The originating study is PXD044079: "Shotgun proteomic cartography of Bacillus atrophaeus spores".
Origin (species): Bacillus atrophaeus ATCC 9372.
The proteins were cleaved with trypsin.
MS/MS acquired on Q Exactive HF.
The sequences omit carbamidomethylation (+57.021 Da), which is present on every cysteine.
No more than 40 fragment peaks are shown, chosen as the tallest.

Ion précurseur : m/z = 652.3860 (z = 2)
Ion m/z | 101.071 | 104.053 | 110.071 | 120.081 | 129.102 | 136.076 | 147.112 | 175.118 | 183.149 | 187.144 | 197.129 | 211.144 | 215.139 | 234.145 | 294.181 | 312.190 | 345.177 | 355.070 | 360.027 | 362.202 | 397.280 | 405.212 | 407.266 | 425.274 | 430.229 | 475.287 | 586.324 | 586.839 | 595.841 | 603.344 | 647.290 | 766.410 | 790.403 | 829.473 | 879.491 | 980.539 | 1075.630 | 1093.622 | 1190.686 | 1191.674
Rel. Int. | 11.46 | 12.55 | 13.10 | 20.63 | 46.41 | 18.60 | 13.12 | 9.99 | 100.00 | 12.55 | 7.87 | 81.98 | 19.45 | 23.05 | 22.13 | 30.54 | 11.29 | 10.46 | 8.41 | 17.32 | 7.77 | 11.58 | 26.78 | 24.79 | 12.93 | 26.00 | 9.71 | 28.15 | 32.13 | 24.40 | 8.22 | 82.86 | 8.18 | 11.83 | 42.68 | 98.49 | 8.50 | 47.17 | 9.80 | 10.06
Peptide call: LPLTLYQIQSK - 99%
Mods: none; Theoretical neutral mass: 1302.7547 Da; Error: +2.1 ppm; Share of listed intensity explained: 88%; Backbone bonds with an ion: 10 of 10; From protein: Proline--tRNA ligase (proS, A0ABN3Z888); Protein's organism: Bacillus atrophaeus; Observed mass: 1302.757 Da; Order not fixed by the main ion series: none
Identified fragments: {"imm(Q)": 101.071, "y1-H2O": 129.102, "imm(Y)": 136.076, "y1": 147.112, "a2": 183.149, "int. LT-CO": 187.144, "int. LT-H2O": 197.129, "b2": 211.144, "int. LT": 215.139, "y2": 234.145, "int. PLT-H2O": 294.181, "int. PLT": 312.190, "y3-NH3": 345.177, "y3": 362.202, "a4": 397.280, "int. LYQ": 405.212, "b4-H2O": 407.266, "b4": 425.274, "y4": 475.287, "y5-NH3": 586.324, "y10-H2O++": 586.839, "y10++": 595.841, "y5": 603.344, "y6": 766.410, "b7": 829.473, "y7": 879.491, "y8": 980.539, "y9": 1093.622, "y10": 1190.686}